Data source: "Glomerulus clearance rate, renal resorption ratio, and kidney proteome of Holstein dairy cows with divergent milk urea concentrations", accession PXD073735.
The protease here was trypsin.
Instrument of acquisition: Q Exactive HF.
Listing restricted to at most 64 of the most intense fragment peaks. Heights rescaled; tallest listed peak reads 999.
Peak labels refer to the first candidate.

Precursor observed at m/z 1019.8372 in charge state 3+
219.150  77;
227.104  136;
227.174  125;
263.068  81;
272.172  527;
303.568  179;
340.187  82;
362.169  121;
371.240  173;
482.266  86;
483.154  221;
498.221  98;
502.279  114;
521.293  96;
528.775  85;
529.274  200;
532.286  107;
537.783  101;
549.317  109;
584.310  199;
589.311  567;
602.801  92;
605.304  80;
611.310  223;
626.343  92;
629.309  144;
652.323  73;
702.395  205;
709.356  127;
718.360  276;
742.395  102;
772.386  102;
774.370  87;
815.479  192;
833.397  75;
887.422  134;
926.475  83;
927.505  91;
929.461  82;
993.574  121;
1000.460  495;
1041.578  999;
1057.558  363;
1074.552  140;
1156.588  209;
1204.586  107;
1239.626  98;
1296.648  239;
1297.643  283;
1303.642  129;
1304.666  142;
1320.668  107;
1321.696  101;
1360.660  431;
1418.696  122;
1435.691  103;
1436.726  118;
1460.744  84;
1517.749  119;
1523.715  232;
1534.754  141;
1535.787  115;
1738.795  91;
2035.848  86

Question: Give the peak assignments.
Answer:
| m/z | ion |
|---|---|
| 227.104 | int PE |
| 227.174 | int LL |
| 263.068 | int M(ox)D |
| 272.172 | y(2) |
| 340.187 | int PEL |
| 362.169 | int FVD |
| 371.240 | y(3) |
| 483.154 | int YGM(ox)D |
| 502.279 | y(4) |
| 521.293 | y(9)²⁺ |
| 528.775 | b(9)-H2O²⁺ |
| 529.274 | b(9)-NH3²⁺ |
| 532.286 | b(5)-NH3 |
| 537.783 | b(9)²⁺ |
| 549.317 | b(5) |
| 589.311 | y(5) |
| 602.801 | b(10)-NH3²⁺ |
| 611.310 | b(10)²⁺ |
| 652.323 | y(11)²⁺ |
| 702.395 | y(6) |
| 709.356 | b(12)-H2O²⁺ |
| 718.360 | b(12)²⁺ |
| 742.395 | b(7)-H2O |
| 815.479 | y(7) |
| 927.505 | y(8)-NH3 |
| 929.461 | b(8)-NH3 |
| 1000.460 | b(17)-NH3²⁺ |
| 1041.578 | y(9) |
| 1074.552 | b(9) |
| 1156.588 | y(10) |
| 1204.586 | b(10)-NH3 |
| 1303.642 | y(11) |
| 1320.668 | b(11) |
| 1360.660 | y(12) |
| 1418.696 | b(12)-NH3 |
| 1435.691 | b(12) |
| 1517.749 | b(13)-NH3 |
| 1523.715 | y(13) |
| 1534.754 | b(13) |

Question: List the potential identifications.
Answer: QLGLHPNWQFVDVYGM(ox)DPELLSMVPR - 0.99

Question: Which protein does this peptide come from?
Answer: Ubiquitin carboxyl-terminal hydrolase isozyme L3 (UCHL3, Q2TBG8), residues 22 to 47.

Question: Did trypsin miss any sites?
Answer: Missed sites: 0.